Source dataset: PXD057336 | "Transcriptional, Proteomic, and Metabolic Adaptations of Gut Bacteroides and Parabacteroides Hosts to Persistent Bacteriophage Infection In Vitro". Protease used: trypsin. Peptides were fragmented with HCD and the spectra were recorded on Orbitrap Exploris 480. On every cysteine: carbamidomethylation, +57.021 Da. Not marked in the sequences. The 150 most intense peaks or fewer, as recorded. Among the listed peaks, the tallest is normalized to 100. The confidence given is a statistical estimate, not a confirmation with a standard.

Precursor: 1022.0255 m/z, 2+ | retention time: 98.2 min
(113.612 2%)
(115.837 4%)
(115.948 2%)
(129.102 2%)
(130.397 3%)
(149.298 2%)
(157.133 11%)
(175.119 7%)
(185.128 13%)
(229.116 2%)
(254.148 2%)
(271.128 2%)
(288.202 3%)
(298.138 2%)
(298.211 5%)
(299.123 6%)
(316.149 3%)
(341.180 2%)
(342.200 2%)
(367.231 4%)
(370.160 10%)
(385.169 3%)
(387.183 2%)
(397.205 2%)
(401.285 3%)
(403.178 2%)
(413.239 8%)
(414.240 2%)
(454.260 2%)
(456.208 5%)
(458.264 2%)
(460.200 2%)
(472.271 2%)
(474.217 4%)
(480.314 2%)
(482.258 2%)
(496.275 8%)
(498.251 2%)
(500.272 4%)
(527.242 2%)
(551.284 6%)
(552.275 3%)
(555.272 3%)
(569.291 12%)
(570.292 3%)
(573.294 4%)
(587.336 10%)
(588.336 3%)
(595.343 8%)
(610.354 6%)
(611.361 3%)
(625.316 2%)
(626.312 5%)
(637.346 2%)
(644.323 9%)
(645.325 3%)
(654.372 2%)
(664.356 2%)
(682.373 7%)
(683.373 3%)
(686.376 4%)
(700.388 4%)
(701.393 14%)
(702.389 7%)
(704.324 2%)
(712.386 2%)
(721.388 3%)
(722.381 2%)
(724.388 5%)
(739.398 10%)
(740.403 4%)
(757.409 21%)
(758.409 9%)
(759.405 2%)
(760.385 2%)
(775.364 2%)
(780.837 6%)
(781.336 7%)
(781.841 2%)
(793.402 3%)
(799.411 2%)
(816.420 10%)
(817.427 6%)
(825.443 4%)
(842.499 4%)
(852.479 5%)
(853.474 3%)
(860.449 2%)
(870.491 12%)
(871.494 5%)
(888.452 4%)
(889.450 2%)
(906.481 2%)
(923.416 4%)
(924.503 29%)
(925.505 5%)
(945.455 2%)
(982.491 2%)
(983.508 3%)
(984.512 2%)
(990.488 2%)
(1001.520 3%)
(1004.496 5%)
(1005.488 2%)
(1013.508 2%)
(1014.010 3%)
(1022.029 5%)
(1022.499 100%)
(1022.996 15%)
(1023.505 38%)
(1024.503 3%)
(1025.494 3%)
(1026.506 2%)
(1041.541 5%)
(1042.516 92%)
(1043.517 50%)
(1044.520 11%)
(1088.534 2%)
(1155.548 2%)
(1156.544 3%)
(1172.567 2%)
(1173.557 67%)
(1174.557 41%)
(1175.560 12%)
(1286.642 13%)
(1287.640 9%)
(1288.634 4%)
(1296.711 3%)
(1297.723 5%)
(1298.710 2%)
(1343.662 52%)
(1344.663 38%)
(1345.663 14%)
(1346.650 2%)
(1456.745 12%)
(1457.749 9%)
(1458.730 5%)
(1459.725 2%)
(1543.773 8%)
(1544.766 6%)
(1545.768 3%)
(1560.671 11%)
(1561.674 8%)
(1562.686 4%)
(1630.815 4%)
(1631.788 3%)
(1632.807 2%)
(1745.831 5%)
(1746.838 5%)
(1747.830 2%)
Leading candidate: AIIDSSLGIMPEN[+0.9840]NGEIIR
Probability: 0.95
PTMs: deamidation on N13; Formula: C87H147N23O31S; Mass error: +0.5 ppm; Intensity explained: 59%; Backbone bonds with an ion: 15 of 18; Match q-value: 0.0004; From protein: Ribosome-recycling factor (frr, A0A6N2VAX6); Protein's organism: Bacteroides intestinalis
Fragment annotation:
  157.13 a2
  175.12 y1
  185.13 b2
  229.12 internal ID
  288.20 y2
  298.14 internal IDS-H2O
  298.21 b3
  316.15 internal IDS
  342.20 internal IID
  401.29 y3
  413.24 b4
  414.24 b4 isotope
  482.26 b5-H2O
  500.27 b5
  569.29 b6-H2O
  570.29 b6-H2O isotope
  682.37 b7-H2O
  683.37 b7-H2O isotope
  700.39 b7
  701.39 y6
  739.40 b8-H2O
  740.40 b8-H2O isotope
  757.41 b8
  758.41 b8 isotope
  759.41 b8 2nd isotope
  816.42 y7
  817.43 y7 isotope
  842.50 a9
  852.48 b9-H2O
  853.47 b9-H2O isotope
  870.49 b9
  871.49 b9 isotope
  945.46 y8
  1001.52 b10
  1013.51 p-NH3 2+
  1014.01 p-NH3 2+ isotope
  1022.03 p 2+
  1025.49 y9-NH3
  1026.51 y9-NH3 isotope
  1042.52 y9
  1043.52 y9 isotope
  1044.52 y9 2nd isotope
  1155.55 y10-H2O
  1156.54 y10-H2O isotope
  1173.56 y10
  1174.56 y10 isotope
  1175.56 y10 2nd isotope
  1286.64 y11
  1287.64 y11 isotope
  1288.63 y11 2nd isotope
  1343.66 y12
  1344.66 y12 isotope
  1345.66 y12 2nd isotope
  1456.75 y13
  1457.75 y13 isotope
  1543.77 y14
  1544.77 y14 isotope
  1545.77 y14 2nd isotope
  1630.82 y15
  1745.83 y16
  1746.84 y16 isotope
  1747.83 y16 2nd isotope